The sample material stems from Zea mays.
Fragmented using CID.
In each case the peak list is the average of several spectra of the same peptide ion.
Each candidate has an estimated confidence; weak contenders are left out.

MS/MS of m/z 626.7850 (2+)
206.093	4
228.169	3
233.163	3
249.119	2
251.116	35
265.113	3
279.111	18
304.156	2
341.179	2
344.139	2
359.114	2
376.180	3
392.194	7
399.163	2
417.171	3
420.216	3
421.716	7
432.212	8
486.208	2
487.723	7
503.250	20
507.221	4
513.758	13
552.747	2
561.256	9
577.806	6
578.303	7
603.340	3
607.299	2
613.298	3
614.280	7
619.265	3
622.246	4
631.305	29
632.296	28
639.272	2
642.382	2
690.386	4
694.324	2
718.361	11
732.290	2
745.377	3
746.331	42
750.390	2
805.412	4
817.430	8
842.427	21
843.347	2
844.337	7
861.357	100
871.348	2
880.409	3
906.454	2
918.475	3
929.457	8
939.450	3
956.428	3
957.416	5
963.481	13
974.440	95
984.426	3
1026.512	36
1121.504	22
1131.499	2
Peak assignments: 861.36 is y7; 974.44 is y8; 746.33 is y6; 251.12 is a2; 631.31 is y5; 1121.50 is y9; 503.25 is y4; 279.11 is b2; 561.26 is y9^2+; 432.21 is y3; 844.34 is y7-17; 487.72 is y8^2+; 614.28 is y5-17; 392.19 is b3; 957.42 is y8-17; 507.22 is b4; 622.25 is b5; 376.18 is internal FLD; 613.30 is y5-18; 956.43 is y8-18; 843.35 is y7-18; 344.14 is internal LDD; 359.11 is internal DDQ; 552.75 is y9-17^2+; 304.16 is y2; 732.29 is b6-18
Peptide: MFLDDQAQER
P(correct): 99%
PTMs: none
Monoisotopic mass: 1251.5554 Da
Residues whose order the peaks leave open: E9-R10